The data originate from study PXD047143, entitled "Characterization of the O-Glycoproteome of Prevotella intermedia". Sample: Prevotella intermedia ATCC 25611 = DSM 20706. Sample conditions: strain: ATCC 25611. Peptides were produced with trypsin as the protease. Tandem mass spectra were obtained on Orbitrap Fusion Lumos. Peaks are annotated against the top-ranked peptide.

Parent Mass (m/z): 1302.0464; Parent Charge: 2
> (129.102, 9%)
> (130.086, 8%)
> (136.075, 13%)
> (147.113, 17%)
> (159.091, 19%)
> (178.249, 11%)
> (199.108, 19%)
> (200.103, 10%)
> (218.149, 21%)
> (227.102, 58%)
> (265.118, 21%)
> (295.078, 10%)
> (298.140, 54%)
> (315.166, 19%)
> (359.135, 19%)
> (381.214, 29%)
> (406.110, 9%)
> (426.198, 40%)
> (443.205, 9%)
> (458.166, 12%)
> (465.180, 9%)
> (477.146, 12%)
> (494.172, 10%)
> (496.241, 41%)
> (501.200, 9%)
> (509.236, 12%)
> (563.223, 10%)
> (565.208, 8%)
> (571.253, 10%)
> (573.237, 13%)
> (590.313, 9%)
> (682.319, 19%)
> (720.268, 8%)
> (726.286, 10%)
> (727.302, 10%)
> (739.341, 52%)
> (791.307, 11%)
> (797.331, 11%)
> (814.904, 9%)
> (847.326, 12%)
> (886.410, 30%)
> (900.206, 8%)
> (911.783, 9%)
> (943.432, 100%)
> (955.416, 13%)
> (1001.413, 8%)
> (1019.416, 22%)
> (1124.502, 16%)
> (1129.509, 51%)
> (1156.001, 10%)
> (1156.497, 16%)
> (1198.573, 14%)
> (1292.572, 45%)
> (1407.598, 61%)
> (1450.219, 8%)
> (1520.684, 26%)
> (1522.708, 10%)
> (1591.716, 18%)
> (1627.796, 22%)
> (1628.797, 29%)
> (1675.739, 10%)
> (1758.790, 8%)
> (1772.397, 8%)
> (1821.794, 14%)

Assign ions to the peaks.
129.10 y1-H2O, 130.09 y1-NH3, 136.08 imm Y, 147.11 y1, 159.09 imm W, 199.11 PE-CO internal, 200.10 AQ internal, 218.15 y2, 227.10 PE internal, 265.12 a2, 295.08 M[+15.9949]M[+15.9949] internal, 298.14 PEA internal, 359.14 GWD internal, 381.21 y3, 426.20 PEAQ internal, 465.18 DYW internal, 494.17 AQM[+15.9949]M[+15.9949] internal, 496.24 y4, 501.20 b4-H2O, 573.24 PEAQM[+15.9949] internal, 682.32 y5, 720.27 PEAQM[+15.9949]M[+15.9949] internal, 739.34 y6, 847.33 b7-H2O, 886.41 y7, 943.43 y8, 1019.42 b9-CH4SO, 1129.51 y9, 1156.00 y19^2, 1156.50 y19^2 M+1, 1292.57 y10, 1407.60 y11, 1520.68 y12, 1591.72 y13, 1821.79 y15-CH4SO

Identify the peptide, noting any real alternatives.
EYPEAQM[+15.9949]M[+15.9949]AIDYWGFGWDYAK (99%)